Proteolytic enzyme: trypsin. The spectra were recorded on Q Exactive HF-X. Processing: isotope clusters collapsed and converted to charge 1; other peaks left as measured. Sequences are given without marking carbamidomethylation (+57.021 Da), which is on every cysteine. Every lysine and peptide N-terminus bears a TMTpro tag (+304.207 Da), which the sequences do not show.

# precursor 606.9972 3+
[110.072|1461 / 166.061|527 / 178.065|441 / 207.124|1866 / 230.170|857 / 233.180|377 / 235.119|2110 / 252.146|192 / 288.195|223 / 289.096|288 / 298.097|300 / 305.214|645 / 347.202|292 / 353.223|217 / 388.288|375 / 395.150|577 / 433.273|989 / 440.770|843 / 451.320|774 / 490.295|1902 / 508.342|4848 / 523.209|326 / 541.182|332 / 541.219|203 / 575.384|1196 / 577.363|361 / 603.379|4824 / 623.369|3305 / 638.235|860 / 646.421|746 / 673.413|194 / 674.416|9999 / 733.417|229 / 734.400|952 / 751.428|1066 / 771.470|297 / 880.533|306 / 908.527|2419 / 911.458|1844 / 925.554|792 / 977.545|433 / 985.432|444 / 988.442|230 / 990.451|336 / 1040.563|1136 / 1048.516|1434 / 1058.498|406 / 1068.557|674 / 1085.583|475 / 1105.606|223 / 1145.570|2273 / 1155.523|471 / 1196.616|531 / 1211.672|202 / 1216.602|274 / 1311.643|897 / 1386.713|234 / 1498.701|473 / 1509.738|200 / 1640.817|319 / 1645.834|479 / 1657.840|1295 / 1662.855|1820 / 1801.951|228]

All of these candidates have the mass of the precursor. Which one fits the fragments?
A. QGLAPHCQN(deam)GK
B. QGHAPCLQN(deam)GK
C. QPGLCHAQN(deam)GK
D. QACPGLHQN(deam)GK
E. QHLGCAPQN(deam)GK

A
Totals of matched b and y ions: 18 for A, 10 for B, 9 for C, 9 for D and 9 for E.

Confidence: 99%
Peak labels: 110.072 immonium H, 207.124 int(PH-CO), 235.119 int(PH), 289.096 int(CQ), 298.097 int(HC), 305.214 intact tag, 395.150 int(PHC), 433.273 b1, 451.320 y1, 490.295 b2, 508.342 y2, 523.209 int(PHCQ), 541.182 int(HCQN(deam)), 575.384 a3, 603.379 b3, 623.369 y3, 638.235 int(PHCQN(deam)), 646.421 a4, 674.416 b4, 733.417 y4-H2O, 734.400 y4-NH3, 751.428 y4, 771.470 b5, 880.533 a6, 908.527 b6, 911.458 y5, 1040.563 a7, 1048.516 y6, 1068.557 b7, 1145.570 y7, 1196.616 b8, 1216.602 y8, 1311.643 b9, 1386.713 y10